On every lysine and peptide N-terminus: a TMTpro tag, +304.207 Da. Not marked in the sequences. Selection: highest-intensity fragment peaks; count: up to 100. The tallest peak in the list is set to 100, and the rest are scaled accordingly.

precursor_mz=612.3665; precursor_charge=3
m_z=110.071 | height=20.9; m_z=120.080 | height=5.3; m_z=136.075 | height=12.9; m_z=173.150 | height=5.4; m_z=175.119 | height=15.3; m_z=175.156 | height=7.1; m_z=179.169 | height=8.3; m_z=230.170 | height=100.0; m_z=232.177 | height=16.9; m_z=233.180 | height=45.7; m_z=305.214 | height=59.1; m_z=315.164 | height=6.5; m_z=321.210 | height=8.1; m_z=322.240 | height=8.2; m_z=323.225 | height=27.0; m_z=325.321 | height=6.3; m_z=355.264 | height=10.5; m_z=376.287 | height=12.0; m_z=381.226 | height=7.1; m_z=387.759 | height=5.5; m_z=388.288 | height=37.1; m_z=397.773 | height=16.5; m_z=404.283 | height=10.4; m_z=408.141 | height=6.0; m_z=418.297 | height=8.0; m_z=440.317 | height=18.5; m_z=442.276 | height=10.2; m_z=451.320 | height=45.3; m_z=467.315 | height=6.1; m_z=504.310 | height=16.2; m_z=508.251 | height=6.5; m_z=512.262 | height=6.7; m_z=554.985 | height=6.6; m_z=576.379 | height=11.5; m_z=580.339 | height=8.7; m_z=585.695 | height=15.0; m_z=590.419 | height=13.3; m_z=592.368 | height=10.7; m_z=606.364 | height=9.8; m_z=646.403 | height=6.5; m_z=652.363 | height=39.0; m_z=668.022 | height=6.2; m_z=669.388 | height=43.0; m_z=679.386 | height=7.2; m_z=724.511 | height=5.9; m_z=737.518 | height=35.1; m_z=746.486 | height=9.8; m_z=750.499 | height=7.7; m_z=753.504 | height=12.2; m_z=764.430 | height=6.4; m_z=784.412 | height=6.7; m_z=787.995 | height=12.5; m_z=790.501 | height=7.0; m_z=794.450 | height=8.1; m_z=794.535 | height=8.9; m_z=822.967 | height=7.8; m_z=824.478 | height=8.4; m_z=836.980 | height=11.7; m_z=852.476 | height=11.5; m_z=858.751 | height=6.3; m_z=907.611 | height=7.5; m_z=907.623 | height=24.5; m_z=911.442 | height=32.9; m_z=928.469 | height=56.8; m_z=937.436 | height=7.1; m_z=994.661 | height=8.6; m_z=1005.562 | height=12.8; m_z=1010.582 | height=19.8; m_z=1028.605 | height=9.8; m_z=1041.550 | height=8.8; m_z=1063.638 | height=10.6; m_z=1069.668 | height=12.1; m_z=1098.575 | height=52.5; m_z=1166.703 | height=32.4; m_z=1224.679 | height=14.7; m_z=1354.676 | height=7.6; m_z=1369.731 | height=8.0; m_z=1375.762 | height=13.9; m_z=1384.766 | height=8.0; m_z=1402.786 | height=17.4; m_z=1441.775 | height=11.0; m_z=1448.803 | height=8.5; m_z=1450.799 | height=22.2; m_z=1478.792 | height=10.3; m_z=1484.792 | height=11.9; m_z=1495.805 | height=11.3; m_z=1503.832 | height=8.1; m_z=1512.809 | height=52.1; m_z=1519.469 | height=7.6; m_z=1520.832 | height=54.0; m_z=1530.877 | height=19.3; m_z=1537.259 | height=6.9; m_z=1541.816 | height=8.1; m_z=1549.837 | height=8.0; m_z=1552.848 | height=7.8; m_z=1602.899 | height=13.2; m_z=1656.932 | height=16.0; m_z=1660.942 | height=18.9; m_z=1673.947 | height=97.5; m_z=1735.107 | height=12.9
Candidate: KGISGDW(+31.99)K
Est. probability: 0.90
Modifications: dioxidation on W7; Monoisotopic mass: 1834.0770 Da; Error: +0.3 ppm; Explained intensity: 29%; Backbone bonds with an ion: 7 of 7; Residues whose order the peaks leave open: none
Labelled peaks: y1 at 451.32, y2 at 669.39, y3 at 784.41, y5 at 928.47, y6 at 1041.55, y7 at 1098.58, b1 at 737.52, b2 at 794.54, b2^2+ at 397.77, b3 at 907.62, b4 at 994.66, b6 at 1166.70, b7 at 1384.77, y2-NH3 at 652.36, y5-NH3 at 911.44, parent-H2O^3+ at 606.36, GISG internal at 315.16, tag ion at 305.21

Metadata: The origin of the sample is Mus musculus. Sample details: strain: C57BL/6J; genotype: wild type; mixed in run: ages 6, 15, 24 and 30 months. Proteins were digested with trypsin. Spectra from Orbitrap Fusion Lumos.